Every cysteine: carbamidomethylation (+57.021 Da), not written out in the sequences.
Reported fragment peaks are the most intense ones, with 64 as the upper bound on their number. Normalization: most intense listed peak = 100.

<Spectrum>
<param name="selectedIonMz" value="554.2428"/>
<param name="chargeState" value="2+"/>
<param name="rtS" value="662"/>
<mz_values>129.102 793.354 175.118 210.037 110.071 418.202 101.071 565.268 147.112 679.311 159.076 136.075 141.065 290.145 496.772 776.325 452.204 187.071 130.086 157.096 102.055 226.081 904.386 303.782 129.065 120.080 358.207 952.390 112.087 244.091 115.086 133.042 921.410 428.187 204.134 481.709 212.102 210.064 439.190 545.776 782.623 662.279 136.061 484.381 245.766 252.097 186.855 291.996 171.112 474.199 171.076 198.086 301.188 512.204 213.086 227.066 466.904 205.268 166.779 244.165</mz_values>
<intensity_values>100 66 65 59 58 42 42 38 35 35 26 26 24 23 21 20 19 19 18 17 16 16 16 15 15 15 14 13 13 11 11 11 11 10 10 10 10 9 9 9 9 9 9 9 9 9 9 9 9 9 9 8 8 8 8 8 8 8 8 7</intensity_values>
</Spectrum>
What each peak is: 175.118 = y1, 290.145 = y2, 418.202 = y3, 565.268 = y4, 679.311 = y5, 793.354 = y6, 921.410 = y7, 187.071 = b2, 662.279 = y5-NH3, 776.325 = y6-NH3, 904.386 = y7-NH3, 452.204 = y7-H2O²⁺, 159.076 = a2, 101.071 = immonium Q, 112.087 = immonium R-NH3, 120.080 = immonium F
Best match: ADQNNFQDR
Match probability: 0.99
Mods: none; Molecular formula: C44H66N16O18; Calculated mass: 1106.4741 Da; Bonds covered: 7 of 8; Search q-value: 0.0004; Precursor neutral mass: 1106.471 Da; Order taken from the database: A1-D2

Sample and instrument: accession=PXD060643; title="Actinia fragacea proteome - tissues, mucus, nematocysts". Origin (species): Actinia fragacea. Conditions of this sample: extract: SDT buffer protein extract, trypsin digest. Peptides were generated by digestion with trypsin. The mass spectrometer used was Q Exactive HF, with HCD as the fragmentation method.